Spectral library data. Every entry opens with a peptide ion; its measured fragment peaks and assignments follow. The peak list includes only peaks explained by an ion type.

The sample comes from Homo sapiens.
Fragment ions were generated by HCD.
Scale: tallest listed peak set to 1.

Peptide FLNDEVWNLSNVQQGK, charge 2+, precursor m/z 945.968
120.081 (0.570) <Imm-F>
129.102 (0.269) <y1-H2O>
159.092 (0.219) <Imm-W>
202.083 (0.135) <internal-SN>
204.134 (0.341) <y2>
228.135 (0.273) <internal-LN>
230.077 (0.511) <internal-ND>
233.165 (1.000) <a2>
245.077 (0.153) <internal-DE>
257.125 (0.135) <internal-QQ>
261.160 (0.488) <b2>
301.131 (0.111) <internal-WN>
314.183 (0.281) <y3-H2O>
315.167 (0.458) <y3-NH3>
332.193 (0.418) <y3>
343.162 (0.220) <internal-LND>
344.146 (0.178) <internal-DEV>
359.120 (0.681) <internal-NDE>
375.203 (0.214) <b3>
429.211 (0.170) <internal-NLSN>
442.241 (0.332) <y4-H2O>
443.225 (0.529) <y4-NH3>
458.188 (0.353) <internal-NDEV>
460.252 (0.585) <y4>
490.230 (0.371) <b4>
542.295 (0.136) <y5-NH3>
559.321 (0.368) <y5>
578.300 (0.109) <y10-H2O++>
591.281 (0.163) <a5>
602.244 (0.137) <b5-NH3>
619.274 (0.143) <b5>
656.341 (0.125) <y6-NH3>
673.369 (0.301) <y6>
760.395 (0.775) <y7>
873.481 (0.389) <y8>
970.506 (0.127) <y9-NH3>
987.524 (0.711) <y9>
1156.578 (0.240) <y10-NH3>
1173.604 (0.676) <y10>
1272.672 (0.272) <y11>
Probability: 99%

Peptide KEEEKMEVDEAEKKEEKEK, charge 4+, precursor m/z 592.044
240.134 (0.073) <b2-H2O>
258.145 (0.037) <b2>
276.156 (0.039) <y2>
388.188 (0.041) <b6++>
395.720 (0.060) <y6++>
452.709 (0.041) <b7++>
459.767 (0.167) <y7++>
516.228 (0.055) <b4>
559.809 (0.043) <y9++>
568.611 (0.043) <b14+++>
574.618 (0.055) <y14+++>
587.539 (0.308) <p-H2O++++>
587.787 (1.000) <p-NH3++++>
588.037 (0.945) <p-NH3++++ isotope>
624.336 (0.076) <y10++>
644.325 (0.104) <b5>
660.319 (0.037) <y16+++>
662.331 (0.082) <y5>
681.838 (0.127) <y11++>
697.334 (0.090) <b17+++>
703.337 (0.049) <y17+++>
715.803 (0.020) <b12-NH3++>
722.366 (0.033) <y12-H2O++>
724.312 (0.057) <b12++>
731.371 (0.151) <y12++>
740.350 (0.173) <b18+++>
746.351 (0.276) <y18+++>
786.889 (0.037) <y13-H2O++>
788.361 (0.039) <b13++>
790.433 (0.056) <y6>
795.893 (0.144) <y13++>
861.417 (0.067) <y14++>
Probability: 99%

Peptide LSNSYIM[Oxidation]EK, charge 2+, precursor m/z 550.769
129.103 (0.557) <y1-H2O>
130.086 (0.192) <y1-NH3>
136.076 (0.994) <Imm-Y>
147.113 (0.155) <y1>
173.128 (0.846) <a2>
184.071 (0.102) <internal-SN-H2O>
201.123 (0.665) <b2>
202.082 (0.213) <internal-SN>
258.145 (0.179) <y2-H2O>
276.156 (0.101) <y2>
359.192 (0.178) <y3-CH4SO>
423.190 (0.698) <y3>
472.279 (0.126) <y4-CH4SO>
536.276 (0.686) <y4>
699.337 (0.519) <y5>
722.372 (0.362) <y6-CH4SO>
786.363 (0.819) <y6>
836.414 (0.441) <y7-CH4SO>
900.413 (0.786) <y7>
923.445 (0.523) <y8-CH4SO>
970.428 (0.203) <y8-NH3>
987.442 (1.000) <y8>
Probability: 99%

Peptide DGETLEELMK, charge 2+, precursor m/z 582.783
129.104 (0.356) <y1-H2O>
130.089 (0.278) <y1-NH3>
145.063 (0.273) <a2>
147.115 (0.592) <y1>
155.047 (0.039) <b2-H2O>
173.058 (0.490) <b2>
187.074 (0.166) <internal-GE>
187.147 (0.192) <internal-TL-CO>
215.142 (0.174) <internal-TL>
243.138 (0.156) <internal-LE>
259.096 (0.231) <internal-EE>
274.108 (0.057) <a3>
278.157 (0.377) <y2>
284.092 (0.155) <b3-H2O>
302.103 (0.387) <b3>
344.187 (0.045) <internal-ETL>
354.171 (0.059) <internal-LEE-H2O>
372.182 (0.219) <internal-LEE>
385.140 (0.238) <b4-H2O>
391.243 (0.189) <y3>
403.151 (0.171) <b4>
473.231 (0.141) <internal-ETLE>
485.267 (0.082) <internal-LEEL>
520.287 (0.286) <y4>
631.326 (0.213) <y5-H2O>
649.333 (0.952) <y5>
762.415 (0.697) <y6>
863.469 (1.000) <y7>
974.497 (0.051) <y8-H2O>
992.517 (0.055) <y8>
Probability: 90%